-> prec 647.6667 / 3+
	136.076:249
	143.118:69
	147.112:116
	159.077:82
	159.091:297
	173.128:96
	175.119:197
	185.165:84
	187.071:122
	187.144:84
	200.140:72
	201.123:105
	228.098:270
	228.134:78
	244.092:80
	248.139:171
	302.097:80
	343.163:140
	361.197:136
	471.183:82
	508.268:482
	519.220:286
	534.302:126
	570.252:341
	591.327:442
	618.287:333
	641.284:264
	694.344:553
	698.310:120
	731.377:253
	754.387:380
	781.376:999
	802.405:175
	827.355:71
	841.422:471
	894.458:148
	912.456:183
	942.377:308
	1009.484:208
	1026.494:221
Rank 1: (+57.02)-AFNEVIALNASYGPVYR
Match probability: 40%
Close rivals: AFNE(+57.02)VIALNASYGPVYR, 30%
Positional isomers that this scan does not fully resolve.
Neutral mass: 1939.978 Da
Fragment matches (first sequence): 175.12 is y1, 534.30 is y4, 591.33 is y5, 754.39 is y6, 841.42 is y7, 912.46 is y8, 1026.49 is y9, 519.22 is b4, 618.29 is b5, 731.38 is b6, 802.41 is b7, 894.46 is y8-H2O, 1009.48 is y9-NH3, 248.14 is a2, 159.08 is int. AS, 200.14 is int. LN-CO, 228.13 is int. LN, 244.09 is int. NE, 343.16 is int. NEV, 136.08 is imm(Y)

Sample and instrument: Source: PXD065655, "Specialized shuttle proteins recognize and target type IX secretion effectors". Species: Flavobacterium johnsoniae. The sample: strain: CJ1827 (streptomycin-resistant derivative of ATCC 17061); material: cell lysate; medium: Casitone Yeast Extract (CYE); extract: anti-GFP co-immunoprecipitation after DSSO cross-linking. Protease used: trypsin. Instrument used: Q Exactive Plus. These are deconvoluted peaks, so an ion of higher charge, the precursor included, can appear at its 1+ m/z.